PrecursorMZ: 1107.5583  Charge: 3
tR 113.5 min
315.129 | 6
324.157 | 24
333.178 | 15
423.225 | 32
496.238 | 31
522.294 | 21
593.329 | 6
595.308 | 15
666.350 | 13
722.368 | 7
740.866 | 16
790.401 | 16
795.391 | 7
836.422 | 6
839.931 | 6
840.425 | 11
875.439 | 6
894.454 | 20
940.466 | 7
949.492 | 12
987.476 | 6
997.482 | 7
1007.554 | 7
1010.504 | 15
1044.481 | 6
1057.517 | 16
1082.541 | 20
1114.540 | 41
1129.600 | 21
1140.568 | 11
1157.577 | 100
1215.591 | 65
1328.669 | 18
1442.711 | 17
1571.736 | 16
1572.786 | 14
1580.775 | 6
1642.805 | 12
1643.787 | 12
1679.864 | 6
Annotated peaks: y3 (333.178); y4 (496.238); y5 (595.308); y6 (666.350); y7 (795.391); y8 (894.454); y9 (1057.517); y10 (1114.540); y11 (1215.591); y12 (1328.669); y13 (1442.711); y14 (1571.736); y15 (1642.805); y20(2+) (1082.541); b8 (987.476); b9 (1044.481); b10 (1157.577); b13(2+) (740.866); b14(2+) (790.401); b15(2+) (839.931); b16(2+) (875.439); b10-NH3 (1140.568); AEN internal (315.129); PPE internal (324.157); PPEV internal (423.225); PPEVV internal (522.294); PPEVVA internal (593.329)
Call: FPYQVNTHGLPPEVVAENLTGYVEAVYGEK [almost certain]
Modifications: none | Elemental formula: C153H226N36O47 | Calculated mass: 3319.6401 Da | Precursor mass error: +3.9 ppm | Intensity explained: 81% | Bond coverage: 18 of 29 | Protein match: Amine oxidase domain-containing protein (MXAN_1943, Q1DAZ2) | Location: 92-121 | Organism: Myxococcus xanthus | Observed mass: 3319.653 Da

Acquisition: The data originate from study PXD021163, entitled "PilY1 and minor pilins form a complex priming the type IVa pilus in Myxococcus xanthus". Species of origin: Myxococcus xanthus DK 1622. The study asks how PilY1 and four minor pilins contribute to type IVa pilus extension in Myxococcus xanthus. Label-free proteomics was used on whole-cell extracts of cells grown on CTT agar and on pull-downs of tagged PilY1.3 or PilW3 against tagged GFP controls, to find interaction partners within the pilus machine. Sample details: strain: DK1622 derivative. The sample was digested using trypsin. The data come from Q Exactive.